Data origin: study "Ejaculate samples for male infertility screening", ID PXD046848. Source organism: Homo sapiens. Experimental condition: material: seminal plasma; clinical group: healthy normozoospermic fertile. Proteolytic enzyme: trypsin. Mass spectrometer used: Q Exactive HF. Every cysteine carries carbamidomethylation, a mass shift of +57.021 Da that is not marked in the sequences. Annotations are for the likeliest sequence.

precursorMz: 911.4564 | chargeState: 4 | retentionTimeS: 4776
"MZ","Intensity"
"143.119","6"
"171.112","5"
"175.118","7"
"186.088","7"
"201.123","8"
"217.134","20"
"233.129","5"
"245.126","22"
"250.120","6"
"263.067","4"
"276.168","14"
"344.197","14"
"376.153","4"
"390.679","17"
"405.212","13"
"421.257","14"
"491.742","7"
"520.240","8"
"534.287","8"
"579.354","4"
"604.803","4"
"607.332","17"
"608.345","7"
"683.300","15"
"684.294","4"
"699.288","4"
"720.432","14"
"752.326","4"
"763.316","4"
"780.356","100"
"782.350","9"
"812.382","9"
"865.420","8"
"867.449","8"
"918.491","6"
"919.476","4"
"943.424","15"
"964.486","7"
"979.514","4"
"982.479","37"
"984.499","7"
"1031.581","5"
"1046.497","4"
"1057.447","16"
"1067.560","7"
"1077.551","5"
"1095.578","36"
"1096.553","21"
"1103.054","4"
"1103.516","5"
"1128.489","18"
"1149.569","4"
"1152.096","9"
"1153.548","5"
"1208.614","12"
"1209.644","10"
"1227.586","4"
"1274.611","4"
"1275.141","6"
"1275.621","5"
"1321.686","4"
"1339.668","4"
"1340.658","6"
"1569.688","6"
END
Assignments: a2 (143.12), b2 (171.11), y1 (175.12), AN internal (186.09), LS internal (201.12), M[Oxidation]D internal (263.07), y2 (276.17), PFV internal (344.20), IM[Oxidation]D internal (376.15), y6^2 (390.68), y3 (405.21), b4 (421.26), b8^2 (491.74), y4 (520.24), b5 (607.33), y5 (683.30), b6 (720.43), y6-NH3 (763.32), y6 (780.36), b7 (867.45), y7 (943.42), b8-H2O (964.49), b8 (982.48), y19^2 (1046.50), y8 (1057.45), b9-H2O (1077.55), b9 (1095.58), y20^2 (1103.05), y9 (1128.49), b21^2 (1152.10), b22^2 (1208.61), y10 (1227.59), y23^2 (1274.61), b11-H2O (1321.69), b11 (1339.67), y11 (1340.66), y14 (1569.69)
Sequence: AVIHWIM[Oxidation]DIPFVLSANLHGGDLVANYPYDETR (confident)
Molecular formula: C167H248N42O48S; Neutral mass: 3641.796 Da; Stretches of unproven order: A1-V2, I3-H4, P10-F11, S14-H18, G19-D21